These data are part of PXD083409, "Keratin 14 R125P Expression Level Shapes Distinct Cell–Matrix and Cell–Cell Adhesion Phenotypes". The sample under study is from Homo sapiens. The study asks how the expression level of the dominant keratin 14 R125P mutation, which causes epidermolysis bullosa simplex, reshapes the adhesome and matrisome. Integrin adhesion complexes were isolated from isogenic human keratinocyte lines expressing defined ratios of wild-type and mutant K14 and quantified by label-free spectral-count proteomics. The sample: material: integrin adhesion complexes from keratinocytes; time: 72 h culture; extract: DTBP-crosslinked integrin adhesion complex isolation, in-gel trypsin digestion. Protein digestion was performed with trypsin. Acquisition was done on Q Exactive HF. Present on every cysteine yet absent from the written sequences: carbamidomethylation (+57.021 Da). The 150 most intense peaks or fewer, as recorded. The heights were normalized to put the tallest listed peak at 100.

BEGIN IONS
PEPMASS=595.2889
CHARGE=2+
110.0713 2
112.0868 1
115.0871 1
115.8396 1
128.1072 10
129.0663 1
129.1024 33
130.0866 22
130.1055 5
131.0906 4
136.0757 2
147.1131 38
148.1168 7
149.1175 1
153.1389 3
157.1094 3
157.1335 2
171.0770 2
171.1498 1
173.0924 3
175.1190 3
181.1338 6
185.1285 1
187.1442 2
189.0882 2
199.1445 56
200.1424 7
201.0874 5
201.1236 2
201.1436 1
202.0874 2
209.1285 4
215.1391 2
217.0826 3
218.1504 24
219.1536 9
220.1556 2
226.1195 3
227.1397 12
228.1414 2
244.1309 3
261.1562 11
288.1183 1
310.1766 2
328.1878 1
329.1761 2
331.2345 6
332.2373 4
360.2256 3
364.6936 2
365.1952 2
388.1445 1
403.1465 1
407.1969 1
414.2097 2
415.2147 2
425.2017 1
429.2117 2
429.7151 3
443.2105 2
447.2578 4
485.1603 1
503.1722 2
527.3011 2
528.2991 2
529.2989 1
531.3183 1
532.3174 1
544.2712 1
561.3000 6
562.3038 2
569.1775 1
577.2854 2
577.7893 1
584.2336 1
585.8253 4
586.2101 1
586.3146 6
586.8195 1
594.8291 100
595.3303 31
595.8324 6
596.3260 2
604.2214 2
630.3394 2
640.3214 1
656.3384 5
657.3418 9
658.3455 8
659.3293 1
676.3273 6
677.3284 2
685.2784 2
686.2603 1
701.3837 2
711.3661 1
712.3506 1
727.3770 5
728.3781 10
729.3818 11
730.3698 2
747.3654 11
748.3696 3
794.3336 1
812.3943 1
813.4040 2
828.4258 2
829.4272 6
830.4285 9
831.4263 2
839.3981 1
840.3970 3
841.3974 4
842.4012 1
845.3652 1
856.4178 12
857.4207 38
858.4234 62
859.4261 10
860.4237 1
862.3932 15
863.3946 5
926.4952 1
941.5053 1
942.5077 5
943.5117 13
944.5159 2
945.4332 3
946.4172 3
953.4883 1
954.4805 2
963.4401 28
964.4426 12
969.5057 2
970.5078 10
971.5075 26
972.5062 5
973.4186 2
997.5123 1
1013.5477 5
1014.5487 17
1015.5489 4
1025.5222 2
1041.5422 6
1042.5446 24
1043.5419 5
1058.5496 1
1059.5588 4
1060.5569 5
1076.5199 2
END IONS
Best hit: [Acetyl]-ALTDADNSVNK (0.80)
Fragment assignments: 129.10 y_1-H2O | 130.09 y_1-NH3 | 130.11 y_1-H2O isotope | 131.09 y_1-NH3 isotope | 147.11 y_1 | 148.12 y_1 isotope | 199.14 a_2 | 209.13 b_2-H2O | 227.14 b_2 | 228.14 b_2 isotope | 244.13 y_2-NH3 | 261.16 y_2 | 288.12 int(TDA) | 310.18 b_3-H2O | 328.19 b_3 | 360.23 y_3 | 388.14 int(ADNS) | 403.15 int(TDAD) | 425.20 b_4-H2O | 443.21 b_4 | 447.26 y_4 | 544.27 y_5-NH3 | 561.30 y_5 | 562.30 y_5 isotope | 676.33 y_6 | 677.33 y_6 isotope | 747.37 y_7 | 748.37 y_7 isotope | 845.37 y_8-NH3 | 862.39 y_8 | 863.39 y_8 isotope | 945.43 y_9-H2O | 946.42 y_9-NH3 | 963.44 y_9 | 964.44 y_9 isotope | 1076.52 y_10